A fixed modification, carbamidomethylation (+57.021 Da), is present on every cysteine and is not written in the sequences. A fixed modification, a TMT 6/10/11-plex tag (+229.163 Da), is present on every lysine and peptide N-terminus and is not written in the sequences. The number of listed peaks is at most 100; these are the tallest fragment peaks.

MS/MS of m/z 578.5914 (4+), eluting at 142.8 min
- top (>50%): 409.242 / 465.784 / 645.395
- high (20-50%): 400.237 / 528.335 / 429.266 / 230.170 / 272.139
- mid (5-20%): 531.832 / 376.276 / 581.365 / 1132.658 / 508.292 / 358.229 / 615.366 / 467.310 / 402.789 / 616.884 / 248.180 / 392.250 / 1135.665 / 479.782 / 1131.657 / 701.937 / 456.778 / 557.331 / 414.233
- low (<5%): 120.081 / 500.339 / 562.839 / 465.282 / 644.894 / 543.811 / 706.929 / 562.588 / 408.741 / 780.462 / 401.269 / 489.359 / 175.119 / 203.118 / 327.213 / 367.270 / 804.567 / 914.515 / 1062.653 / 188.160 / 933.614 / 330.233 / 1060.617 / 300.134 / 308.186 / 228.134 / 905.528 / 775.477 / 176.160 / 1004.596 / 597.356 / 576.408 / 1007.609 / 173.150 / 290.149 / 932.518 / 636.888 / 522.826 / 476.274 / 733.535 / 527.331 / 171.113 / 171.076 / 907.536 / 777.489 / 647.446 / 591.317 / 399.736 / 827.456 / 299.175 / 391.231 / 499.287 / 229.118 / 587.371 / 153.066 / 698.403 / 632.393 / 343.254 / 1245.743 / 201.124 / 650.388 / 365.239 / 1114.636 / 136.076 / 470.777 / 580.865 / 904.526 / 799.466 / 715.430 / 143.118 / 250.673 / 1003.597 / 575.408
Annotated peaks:
y1	376.276
y2	733.535
y2^2	367.270
y3	804.567
y3^2	402.789
y4	933.614
y4^2	467.310
y5	1062.653
y5^2	531.832
y6^2	581.365
y7^2	616.884
y8^2	645.395
y9^2	701.937
y10^2	775.477
b1	358.229
b2	429.266
b3	528.335
b4	615.366
y5-H2O^2	522.826
b4-H2O	597.356
b5-CH4SO	698.403
a1	330.233
a2	401.269
a3	500.339
a4	587.371
p-CH4SO^4	562.588
internal GAV	228.134
imm. F	120.081
whole tag	230.170
p-CH4SO^4 isotope	562.839
Top hit: QAVSM[+15.9949]FLGAVEEAKK [0.90]
Modified residues: oxidation on M5
Mass error: +6.0 ppm
Intensity explained: 42%
Protein's organism: Homo sapiens
Neutral mass: 2310.336 Da
Residues the ladder does not order: none

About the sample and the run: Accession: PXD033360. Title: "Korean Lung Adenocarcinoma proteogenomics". organism=Homo sapiens. Conditions of this sample: material: lung tissue; clinical group: never-smoker lung adenocarcinoma without EGFR or ALK alteration; extract: tryptic peptides, high-pH reversed-phase fraction, global proteome; fraction: 21. Digestion enzyme: trypsin. Acquired on Q Exactive with HCD.